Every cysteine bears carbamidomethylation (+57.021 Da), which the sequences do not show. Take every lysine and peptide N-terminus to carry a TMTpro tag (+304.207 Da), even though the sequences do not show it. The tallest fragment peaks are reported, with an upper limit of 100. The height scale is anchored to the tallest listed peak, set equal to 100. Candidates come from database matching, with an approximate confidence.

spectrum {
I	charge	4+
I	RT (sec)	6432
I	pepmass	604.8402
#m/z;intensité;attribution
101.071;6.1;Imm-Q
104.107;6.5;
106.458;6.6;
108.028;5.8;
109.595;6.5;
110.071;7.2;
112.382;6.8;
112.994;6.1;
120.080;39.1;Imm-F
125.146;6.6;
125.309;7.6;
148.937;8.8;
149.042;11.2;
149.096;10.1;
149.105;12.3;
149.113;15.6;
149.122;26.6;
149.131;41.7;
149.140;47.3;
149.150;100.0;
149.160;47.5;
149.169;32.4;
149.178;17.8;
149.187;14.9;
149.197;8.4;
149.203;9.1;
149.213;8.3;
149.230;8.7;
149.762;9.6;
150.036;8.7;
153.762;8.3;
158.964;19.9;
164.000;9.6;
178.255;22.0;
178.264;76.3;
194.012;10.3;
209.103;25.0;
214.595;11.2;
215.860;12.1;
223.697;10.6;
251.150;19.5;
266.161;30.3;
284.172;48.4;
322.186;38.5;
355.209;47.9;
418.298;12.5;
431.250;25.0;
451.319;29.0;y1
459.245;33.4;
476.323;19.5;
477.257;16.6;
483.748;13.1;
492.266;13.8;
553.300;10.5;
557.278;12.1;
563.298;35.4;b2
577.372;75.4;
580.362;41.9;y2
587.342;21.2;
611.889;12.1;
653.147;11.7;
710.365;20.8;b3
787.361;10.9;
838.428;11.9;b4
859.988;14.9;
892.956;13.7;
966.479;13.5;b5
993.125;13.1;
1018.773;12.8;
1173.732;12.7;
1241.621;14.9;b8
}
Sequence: EEFQQFAGLLQAGIEK - 90%
Calculated mass: 2415.3295 Da | Intensity explained: 15% | Bonds covered: 7 of 15 | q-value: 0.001 | Source protein: Quinone oxidoreductase (Cryz, P47199) | Residues: 279-294 | Observed mass: 2415.332 Da | Order taken from the database: E1-E2, F6-G8, L9-I14

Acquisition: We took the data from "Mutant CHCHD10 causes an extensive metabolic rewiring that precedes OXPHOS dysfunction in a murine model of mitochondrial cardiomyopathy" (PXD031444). The sample derives from Mus musculus. Conditions of this sample: material: heart. Cleavage enzyme: trypsin. Spectra from Orbitrap Fusion Lumos, fragmentation method HCD.